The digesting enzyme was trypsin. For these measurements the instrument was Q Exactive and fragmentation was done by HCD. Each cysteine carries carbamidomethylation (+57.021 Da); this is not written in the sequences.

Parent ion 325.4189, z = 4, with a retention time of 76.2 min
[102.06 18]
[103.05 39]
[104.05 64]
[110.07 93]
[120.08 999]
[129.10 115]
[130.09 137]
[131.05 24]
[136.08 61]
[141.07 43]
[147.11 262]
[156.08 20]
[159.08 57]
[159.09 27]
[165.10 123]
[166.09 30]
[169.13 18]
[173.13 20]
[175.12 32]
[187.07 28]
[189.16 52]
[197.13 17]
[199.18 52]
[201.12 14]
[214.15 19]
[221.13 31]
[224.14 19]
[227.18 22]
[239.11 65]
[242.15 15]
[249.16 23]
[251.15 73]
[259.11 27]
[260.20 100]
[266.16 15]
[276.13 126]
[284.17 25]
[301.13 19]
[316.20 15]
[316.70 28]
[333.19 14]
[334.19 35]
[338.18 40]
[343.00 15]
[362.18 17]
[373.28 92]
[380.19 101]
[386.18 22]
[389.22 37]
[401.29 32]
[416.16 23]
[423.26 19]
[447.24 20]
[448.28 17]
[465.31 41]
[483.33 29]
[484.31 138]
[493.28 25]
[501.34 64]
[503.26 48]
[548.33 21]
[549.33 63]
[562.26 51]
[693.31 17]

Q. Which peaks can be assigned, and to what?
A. 102.06 = imm E, 104.05 = imm M, 110.07 = imm H, 129.10 = y1-H2O, 130.09 = y1-NH3, 136.08 = imm Y, 147.11 = y1, 251.15 = b2, 266.16 = y2-H2O, 284.17 = y2, 362.18 = b3-H2O, 380.19 = b3, 416.16 = int DYH, 447.24 = y3, 493.28 = b4, 562.26 = y4, 693.31 = y5

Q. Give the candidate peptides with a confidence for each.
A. LHELLMDYHK
Match confidence: high
Competing matches: none

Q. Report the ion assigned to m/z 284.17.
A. m/z 284.17 = y2; the last 2 residues (HK), charge 1+.

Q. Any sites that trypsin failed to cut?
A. Count: 0.

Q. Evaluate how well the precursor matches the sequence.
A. That is an error of -1.8 ppm, since the calculated m/z is 325.4195.